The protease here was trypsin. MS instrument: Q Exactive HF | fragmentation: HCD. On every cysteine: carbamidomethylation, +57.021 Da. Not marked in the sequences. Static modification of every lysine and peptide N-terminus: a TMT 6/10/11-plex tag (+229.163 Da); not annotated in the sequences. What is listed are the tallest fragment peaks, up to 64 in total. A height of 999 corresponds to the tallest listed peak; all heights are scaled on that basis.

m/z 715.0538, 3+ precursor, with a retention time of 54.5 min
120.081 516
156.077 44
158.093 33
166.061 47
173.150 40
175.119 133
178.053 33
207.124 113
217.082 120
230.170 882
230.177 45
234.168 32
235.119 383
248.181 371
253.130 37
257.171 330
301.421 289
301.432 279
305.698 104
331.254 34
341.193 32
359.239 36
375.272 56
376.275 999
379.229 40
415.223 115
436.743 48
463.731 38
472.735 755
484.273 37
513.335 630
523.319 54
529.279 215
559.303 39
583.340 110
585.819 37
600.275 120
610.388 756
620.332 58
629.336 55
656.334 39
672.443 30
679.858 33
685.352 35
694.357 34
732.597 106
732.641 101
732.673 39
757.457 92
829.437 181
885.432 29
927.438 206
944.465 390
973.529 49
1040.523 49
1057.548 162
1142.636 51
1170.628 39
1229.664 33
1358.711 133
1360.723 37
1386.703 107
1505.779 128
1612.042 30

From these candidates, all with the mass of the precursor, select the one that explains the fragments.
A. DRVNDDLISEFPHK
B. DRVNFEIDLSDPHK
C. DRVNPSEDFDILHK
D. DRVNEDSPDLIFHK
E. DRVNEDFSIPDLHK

(A)

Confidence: 90%
Ion assignments: imm(F) 120.081, int(PH-CO) 207.124, int(SE) 217.082, cleaved tag 230.170, int(PH) 235.119, y(2)²⁺ 257.171, y(3)²⁺ 305.698, y(1) 376.275, y(4)²⁺ 379.229, b(5)²⁺ 415.223, b(6)-H2O²⁺ 463.731, b(6)²⁺ 472.735, b(2)-NH3 484.273, y(2) 513.335, b(7)²⁺ 529.279, b(3)-NH3 583.340, b(8)²⁺ 585.819, y(3) 610.388, b(9)-H2O²⁺ 620.332, b(9)²⁺ 629.336, y(4) 757.457, b(5) 829.437, b(6)-NH3 927.438, b(6) 944.465, y(6) 973.529, b(7)-NH3 1040.523, b(7) 1057.548, a(8) 1142.636, b(8) 1170.628, a(10) 1358.711, b(10) 1386.703